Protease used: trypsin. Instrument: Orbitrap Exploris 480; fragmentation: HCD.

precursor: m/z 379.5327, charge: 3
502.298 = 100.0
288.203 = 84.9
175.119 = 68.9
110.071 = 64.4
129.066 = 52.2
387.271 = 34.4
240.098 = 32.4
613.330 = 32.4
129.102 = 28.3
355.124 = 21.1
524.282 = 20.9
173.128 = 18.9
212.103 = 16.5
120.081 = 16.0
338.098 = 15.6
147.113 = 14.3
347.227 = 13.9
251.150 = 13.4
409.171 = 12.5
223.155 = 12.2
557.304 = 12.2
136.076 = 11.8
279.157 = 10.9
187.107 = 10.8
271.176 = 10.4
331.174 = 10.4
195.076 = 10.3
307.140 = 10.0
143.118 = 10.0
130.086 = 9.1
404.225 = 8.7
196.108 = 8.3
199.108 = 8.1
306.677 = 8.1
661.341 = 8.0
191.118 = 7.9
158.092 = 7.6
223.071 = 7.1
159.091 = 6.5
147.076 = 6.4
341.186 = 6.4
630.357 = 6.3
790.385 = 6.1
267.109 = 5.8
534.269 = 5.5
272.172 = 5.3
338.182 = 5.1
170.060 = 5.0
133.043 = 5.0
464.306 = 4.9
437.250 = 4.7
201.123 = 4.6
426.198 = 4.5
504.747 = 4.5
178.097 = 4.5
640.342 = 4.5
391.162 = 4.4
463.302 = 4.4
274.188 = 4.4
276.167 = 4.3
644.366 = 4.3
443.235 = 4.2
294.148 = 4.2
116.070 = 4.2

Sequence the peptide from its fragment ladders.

For precursor m/z 379.5327 and charge 3+: neutral mass 1135.576 Da.

With water plus a proton (19.018) as the starting point, the y ladder from the C-terminus reads:
y1 175.119: +156.101 = R
y2 338.182: +163.063 = Y
y3 437.250: +99.068 = V
y4 524.282: +87.032 = S
y5 661.341: +137.059 = H
y6 790.385: +129.044 = E
Between the last y ion and the whole peptide (MH+): 346.20 = an open gap

Reading, N- to C-terminus: {346.20}EHSVYR (unresolved stretches are given as masses).

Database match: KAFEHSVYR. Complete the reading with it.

346.20: KAF, 346.200 by calculation
Calculated mass 1135.577 Da; observed 1135.576 Da.

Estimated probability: 99%
Fragment annotation: 110.07 (imm H), 120.08 (imm F), 136.08 (imm Y), 158.09 (y1-17), 175.12 (y1), 331.17 (y5^2+), 338.18 (y2), 437.25 (y3), 504.75 (y8^2+), 524.28 (y4), 661.34 (y5), 790.39 (y6)